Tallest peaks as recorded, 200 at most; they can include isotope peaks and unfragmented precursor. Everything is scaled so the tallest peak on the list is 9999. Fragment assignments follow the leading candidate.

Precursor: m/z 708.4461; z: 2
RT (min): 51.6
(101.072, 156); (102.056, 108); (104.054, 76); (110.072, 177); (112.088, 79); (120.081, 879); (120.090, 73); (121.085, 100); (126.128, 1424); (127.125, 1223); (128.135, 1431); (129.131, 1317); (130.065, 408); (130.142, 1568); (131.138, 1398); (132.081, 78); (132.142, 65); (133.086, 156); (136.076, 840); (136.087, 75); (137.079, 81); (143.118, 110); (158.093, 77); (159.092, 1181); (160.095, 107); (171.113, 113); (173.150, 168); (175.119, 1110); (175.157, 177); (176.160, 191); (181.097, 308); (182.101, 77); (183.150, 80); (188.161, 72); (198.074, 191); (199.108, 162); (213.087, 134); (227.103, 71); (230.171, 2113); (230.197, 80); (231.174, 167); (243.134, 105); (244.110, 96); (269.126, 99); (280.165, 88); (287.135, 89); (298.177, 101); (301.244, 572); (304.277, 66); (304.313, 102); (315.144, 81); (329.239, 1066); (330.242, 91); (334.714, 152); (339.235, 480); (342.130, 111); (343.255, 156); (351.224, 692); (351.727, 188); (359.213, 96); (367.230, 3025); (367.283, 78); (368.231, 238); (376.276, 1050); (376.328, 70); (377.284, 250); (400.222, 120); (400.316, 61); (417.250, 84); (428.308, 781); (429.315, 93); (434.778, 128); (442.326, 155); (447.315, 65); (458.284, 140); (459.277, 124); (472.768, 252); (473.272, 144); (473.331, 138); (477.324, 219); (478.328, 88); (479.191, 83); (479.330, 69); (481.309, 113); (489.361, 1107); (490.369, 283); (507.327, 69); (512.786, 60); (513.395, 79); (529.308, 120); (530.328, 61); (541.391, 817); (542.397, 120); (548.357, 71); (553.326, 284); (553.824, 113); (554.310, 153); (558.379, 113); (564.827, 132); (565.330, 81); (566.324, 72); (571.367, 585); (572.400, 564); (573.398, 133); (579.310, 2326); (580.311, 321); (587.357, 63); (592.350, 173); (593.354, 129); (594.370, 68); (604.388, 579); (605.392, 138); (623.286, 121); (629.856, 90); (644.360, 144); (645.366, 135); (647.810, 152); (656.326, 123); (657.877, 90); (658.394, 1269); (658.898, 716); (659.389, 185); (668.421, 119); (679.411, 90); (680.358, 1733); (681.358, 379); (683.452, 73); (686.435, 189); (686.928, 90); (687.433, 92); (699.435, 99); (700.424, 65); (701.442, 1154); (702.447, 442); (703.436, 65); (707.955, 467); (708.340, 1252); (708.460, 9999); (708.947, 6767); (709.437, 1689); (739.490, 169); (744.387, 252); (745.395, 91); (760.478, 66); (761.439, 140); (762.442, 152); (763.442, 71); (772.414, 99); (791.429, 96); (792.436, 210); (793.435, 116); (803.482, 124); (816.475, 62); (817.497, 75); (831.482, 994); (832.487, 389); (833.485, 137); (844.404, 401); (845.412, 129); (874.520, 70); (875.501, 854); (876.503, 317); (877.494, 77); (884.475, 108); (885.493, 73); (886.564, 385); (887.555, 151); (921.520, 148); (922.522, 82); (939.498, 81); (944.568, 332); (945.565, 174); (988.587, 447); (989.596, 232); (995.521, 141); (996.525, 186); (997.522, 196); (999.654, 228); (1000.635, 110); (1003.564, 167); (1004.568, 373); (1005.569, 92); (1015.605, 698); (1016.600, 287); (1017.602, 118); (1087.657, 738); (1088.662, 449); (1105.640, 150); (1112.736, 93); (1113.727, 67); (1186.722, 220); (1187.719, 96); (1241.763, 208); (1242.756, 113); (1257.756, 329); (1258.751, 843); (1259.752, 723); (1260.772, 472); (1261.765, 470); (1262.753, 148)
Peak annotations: 175.119 y1 +R, 417.250 y3 +LE, 530.328 y4 +I, 875.501 y7 +PTF, 988.587 y8 +L, 1087.657 y9 +V, 329.239 b1 +(+229.16)-V, 428.308 b2 +V, 541.391 b3 +L, 739.490 b5 +PT, 886.564 b6 +F, 999.654 b7 +I, 1112.736 b8 +L, 1241.763 b9 +E, 158.093 y1-NH3, 287.135 y2-NH3, 400.222 y3-NH3, 659.389 y5-H2O, 301.244 a1, 400.316 a2, 513.395 a3, 699.435 prec-H2O++, 102.056 immonium E, 112.088 immonium R-NH3, 120.081 immonium F, 230.171 intact tag, 126.128 reporter ion, 127.125 reporter ion, 128.135 reporter ion, 129.131 reporter ion, 130.142 reporter ion, 131.138 reporter ion, 121.085 immonium F isotope, 132.142 reporter ion isotope, 231.174 intact tag isotope, 330.242 b1 isotope, 429.315 b2 isotope, 542.397 b3 isotope, 876.503 y7 isotope, 989.596 y8 isotope, 1088.662 y9 isotope, 1242.756 b9 isotope
Possible identities:
1. (+229.16)-VVLPTFILER [0.99]
Modifications: a TMT 6/10/11-plex tag on the N-terminus
Chemical formula: C65[13C]4H115N14[15N]O16
Bond coverage: 8 of 9
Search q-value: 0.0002
Neutral mass: 1414.878 Da

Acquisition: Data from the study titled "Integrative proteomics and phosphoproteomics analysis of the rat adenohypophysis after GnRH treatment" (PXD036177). Species of origin: Rattus norvegicus. The sample: material: adenohypophysis; multiplexed conditions: negative control and GnRH (gonadorelin) treated. The proteins were cleaved with trypsin. Acquisition details: instrument Q Exactive HF, fragmentation HCD.